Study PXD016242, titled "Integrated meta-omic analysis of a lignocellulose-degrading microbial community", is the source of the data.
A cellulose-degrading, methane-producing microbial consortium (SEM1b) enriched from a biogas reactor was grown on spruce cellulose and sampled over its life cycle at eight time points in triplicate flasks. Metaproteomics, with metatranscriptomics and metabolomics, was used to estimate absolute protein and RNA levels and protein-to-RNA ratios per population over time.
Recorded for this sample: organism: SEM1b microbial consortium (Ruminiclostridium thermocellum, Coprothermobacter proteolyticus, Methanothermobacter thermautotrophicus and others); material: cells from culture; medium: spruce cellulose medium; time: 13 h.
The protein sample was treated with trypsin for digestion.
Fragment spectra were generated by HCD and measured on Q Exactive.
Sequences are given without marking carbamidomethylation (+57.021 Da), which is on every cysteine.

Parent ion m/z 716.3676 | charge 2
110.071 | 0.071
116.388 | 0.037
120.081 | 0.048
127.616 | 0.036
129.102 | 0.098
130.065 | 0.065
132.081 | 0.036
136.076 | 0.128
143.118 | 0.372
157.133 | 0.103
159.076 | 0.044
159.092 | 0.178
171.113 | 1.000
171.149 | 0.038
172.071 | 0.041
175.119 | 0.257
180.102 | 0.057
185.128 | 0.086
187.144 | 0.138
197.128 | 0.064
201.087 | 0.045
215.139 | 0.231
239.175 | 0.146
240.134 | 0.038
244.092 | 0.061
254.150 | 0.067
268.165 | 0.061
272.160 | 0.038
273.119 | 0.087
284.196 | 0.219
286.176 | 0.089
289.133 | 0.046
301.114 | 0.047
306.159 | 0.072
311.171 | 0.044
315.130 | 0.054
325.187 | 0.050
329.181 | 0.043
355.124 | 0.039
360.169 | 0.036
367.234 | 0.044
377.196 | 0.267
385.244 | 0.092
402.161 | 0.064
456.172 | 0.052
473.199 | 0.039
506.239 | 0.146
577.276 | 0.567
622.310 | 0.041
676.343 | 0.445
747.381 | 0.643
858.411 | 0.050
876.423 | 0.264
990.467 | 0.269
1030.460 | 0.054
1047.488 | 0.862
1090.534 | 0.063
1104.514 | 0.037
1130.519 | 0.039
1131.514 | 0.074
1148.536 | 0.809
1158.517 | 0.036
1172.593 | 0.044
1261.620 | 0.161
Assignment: VALTGNEAVAQ[+0.9840]AMR - near certain
PTMs: deamidation on Q11; Mass error: +1.3 ppm; Explained intensity: 85%; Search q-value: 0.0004; Organism: Tepidanaerobacter acetatoxydans
Interpreted peaks: 143.118 [a2], 157.133 [internal-AL-CO], 159.076 [internal-TG], 171.113 [b2], 172.071 [internal-GN], 175.119 [y1], 185.128 [internal-AL], 187.144 [internal-LT-CO], 197.128 [internal-LT-H2O], 201.087 [internal-EA], 215.139 [internal-LT], 244.092 [internal-NE], 254.150 [internal-LTG-H2O], 268.165 [internal-ALT-H2O], 272.160 [internal-LTG], 273.119 [internal-TGN], 284.196 [b3], 286.176 [internal-ALT], 289.133 [y2-NH3], 301.114 [internal-GNE], 306.159 [y2], 315.130 [internal-NEA], 360.169 [y3-NH3], 367.234 [b4-H2O], 377.196 [y3], 385.244 [b4], 402.161 [internal-TGNE], 506.239 [y4], 577.276 [y5], 622.310 [y12-H2O 2+], 676.343 [y6], 747.381 [y7], 858.411 [y8-H2O], 876.423 [y8], 990.467 [y9], 1030.460 [y10-NH3], 1047.488 [y10], 1130.519 [y11-H2O], 1131.514 [y11-NH3], 1148.536 [y11], 1261.620 [y12]